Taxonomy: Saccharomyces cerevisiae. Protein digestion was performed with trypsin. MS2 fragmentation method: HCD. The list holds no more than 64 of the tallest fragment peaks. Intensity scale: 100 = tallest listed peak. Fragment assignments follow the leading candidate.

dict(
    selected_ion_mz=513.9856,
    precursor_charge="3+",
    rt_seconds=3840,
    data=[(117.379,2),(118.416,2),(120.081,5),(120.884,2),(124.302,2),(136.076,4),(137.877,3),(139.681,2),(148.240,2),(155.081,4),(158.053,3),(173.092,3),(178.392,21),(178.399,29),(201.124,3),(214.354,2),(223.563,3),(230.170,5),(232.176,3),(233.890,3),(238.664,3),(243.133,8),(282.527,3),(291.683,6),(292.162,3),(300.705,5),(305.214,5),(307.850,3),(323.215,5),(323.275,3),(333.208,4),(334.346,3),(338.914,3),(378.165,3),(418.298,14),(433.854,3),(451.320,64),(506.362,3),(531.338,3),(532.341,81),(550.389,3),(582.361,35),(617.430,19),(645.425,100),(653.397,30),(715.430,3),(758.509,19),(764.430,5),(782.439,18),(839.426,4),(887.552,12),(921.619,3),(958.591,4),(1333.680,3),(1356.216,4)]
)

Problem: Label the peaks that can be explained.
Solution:
- 451.320: y1 +K[+304.2071]
- 582.361: y2 +M
- 291.683: y2++
- 653.397: y3 +A
- 782.439: y4 +E
- 418.298: b1 +[+304.2071]-L
- 532.341: b2 +N
- 645.425: b3 +L
- 758.509: b4 +L
- 887.552: b5 +E
- 958.591: b6 +A
- 764.430: y4-H2O
- 617.430: a3
- 243.133: int(LE)
- 305.214: cleaved tag

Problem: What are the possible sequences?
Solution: {"[+304.2071]-LNLLEAMK[+304.2071]": "confident"}

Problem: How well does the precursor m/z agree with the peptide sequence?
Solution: The calculated m/z is 513.9857, so the error is -0.1 ppm.